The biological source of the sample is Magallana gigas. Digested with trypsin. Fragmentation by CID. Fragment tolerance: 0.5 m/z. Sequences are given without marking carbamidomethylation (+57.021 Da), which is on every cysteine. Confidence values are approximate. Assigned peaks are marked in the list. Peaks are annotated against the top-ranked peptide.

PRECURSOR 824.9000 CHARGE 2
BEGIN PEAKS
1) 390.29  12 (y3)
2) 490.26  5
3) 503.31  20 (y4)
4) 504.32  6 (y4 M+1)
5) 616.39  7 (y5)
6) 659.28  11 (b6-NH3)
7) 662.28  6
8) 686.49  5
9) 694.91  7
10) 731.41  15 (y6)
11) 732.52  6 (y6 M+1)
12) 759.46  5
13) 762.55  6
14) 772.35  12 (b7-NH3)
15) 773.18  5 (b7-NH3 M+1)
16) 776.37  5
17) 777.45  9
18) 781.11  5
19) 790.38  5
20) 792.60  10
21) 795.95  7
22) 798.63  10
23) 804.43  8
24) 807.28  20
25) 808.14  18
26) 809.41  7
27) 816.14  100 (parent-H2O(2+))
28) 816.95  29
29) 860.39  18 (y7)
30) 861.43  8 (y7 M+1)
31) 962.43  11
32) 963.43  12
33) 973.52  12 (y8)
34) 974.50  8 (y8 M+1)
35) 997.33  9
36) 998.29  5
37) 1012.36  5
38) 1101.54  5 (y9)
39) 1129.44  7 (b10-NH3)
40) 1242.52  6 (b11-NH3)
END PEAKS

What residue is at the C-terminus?
That is arginine (R).

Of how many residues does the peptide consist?
Residue count: 14.

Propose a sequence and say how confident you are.
1) QSMSNQLEDIIQSR | 0.99

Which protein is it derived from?
Uncharacterized protein (A0A8W8HQ45), residues 396 to 409; number of other genes with the same peptide: 2.

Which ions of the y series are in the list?
y3, y4, y5, y6, y7, y8 and y9.

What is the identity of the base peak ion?
m/z 816.14 represents parent-H2O(2+), namely the whole peptide after loss of water.

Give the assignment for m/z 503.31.
m/z 503.31 is y4: the last 4 residues (IQSR), charge 1+.